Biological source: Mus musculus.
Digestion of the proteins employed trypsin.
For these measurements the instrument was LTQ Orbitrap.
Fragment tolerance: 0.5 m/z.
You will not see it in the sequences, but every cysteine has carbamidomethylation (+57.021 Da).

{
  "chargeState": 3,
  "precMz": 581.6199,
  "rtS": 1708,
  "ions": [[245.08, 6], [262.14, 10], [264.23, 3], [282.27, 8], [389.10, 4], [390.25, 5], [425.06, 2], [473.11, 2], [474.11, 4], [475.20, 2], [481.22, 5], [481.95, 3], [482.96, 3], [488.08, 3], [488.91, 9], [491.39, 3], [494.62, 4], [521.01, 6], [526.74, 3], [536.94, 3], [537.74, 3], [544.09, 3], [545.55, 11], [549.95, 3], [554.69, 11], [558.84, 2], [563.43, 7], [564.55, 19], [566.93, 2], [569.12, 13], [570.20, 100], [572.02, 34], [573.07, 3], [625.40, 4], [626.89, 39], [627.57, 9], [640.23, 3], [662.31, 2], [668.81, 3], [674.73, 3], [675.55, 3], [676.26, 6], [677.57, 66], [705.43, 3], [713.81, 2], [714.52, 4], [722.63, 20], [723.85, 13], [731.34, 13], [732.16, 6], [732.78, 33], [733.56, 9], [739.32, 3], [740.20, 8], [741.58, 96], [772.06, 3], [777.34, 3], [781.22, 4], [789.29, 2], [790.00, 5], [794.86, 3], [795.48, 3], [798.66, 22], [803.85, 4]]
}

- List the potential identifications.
  FNQTYQLAHGTAEEK(+6)
Confidence: 0.99

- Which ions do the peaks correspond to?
  282.27 y2, 640.23 y6, 777.34 y7, 545.55 y10 2+, 626.89 y11 2+, 677.57 y12 2+, 741.58 y13 2+, 798.66 y14 2+, 262.14 b2, 390.25 b3, 731.34 b13 2+, 572.02 b10-H2O 2+, 722.63 b13-H2O 2+

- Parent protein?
  Tubulin--tyrosine ligase-like protein 12 (Ttll12, Q3UDE2), residues 168 to 182.

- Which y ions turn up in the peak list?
  y2, y6, y7, y10, y11, y12, y13 and y14.

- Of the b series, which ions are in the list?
  b2, b3 and b13.

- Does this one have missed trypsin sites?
  It has none.